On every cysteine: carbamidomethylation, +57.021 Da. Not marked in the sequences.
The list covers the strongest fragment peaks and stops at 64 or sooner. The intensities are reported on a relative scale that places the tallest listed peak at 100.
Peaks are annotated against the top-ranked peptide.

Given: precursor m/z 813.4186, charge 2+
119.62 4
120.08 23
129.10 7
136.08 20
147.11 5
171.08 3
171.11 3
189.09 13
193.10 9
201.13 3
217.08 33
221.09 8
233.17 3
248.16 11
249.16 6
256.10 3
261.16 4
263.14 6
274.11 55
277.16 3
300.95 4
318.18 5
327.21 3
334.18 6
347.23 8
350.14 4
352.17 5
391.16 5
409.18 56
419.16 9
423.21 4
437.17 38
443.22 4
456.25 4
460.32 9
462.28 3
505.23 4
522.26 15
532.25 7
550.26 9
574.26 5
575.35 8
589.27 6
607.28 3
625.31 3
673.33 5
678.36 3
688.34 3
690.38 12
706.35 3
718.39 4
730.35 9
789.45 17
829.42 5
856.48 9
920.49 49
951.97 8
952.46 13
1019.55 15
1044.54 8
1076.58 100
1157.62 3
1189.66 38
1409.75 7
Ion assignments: 147.11 (y1+), 248.16 (y2+), 347.23 (y3+), 460.32 (y4+), 575.35 (y5+), 690.38 (y6+), 789.45 (y7+), 920.49 (y8+), 1019.55 (y9+), 1076.58 (y10+), 1189.66 (y11+), 1409.75 (y13+), 217.08 (b2+), 274.11 (b3+), 437.17 (b4+), 550.26 (b5+), 607.28 (b6+), 706.35 (b7+), 129.10 (y1-H2O+), 256.10 (b3-H2O+), 419.16 (b4-H2O+), 532.25 (b5-H2O+), 589.27 (b6-H2O+), 688.34 (b7-H2O+), 189.09 (a2+), 409.18 (a4+), 522.26 (a5+), 678.36 (a7+), 171.11 (int(IG)), 193.10 (int(GY-CO)), 201.13 (int(VT)), 221.09 (int(GY)), 249.16 (int(YI-CO)), 277.16 (int(YI)), 334.18 (int(GYI)), 443.22 (int(VDDL)), 136.08 (immonium Y)
Putative peptide: SEGYIGVMVDDLVTK
Est. probability: 99%
PTMs: none
Formula: C71H116N16O25S
Precursor mass error: +12.8 ppm
Intensity explained: 80%
Bond coverage: 13 of 14
Protein: tRNA uridine 5-carboxymethylaminomethyl modification enzyme MnmG (mnmG, A0AAW9JS94)
Protein positions: 409-423
Taxon: Carnobacterium maltaromaticum
Observed mass: 1624.823 Da

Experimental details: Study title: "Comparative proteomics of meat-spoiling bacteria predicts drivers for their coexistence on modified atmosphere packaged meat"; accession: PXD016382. Sample conditions: material: bacterial cells; medium: meat simulation medium; time: exponential growth phase. Cleaved with trypsin. Precursors were fragmented using HCD; instrument: Q Exactive HF-X.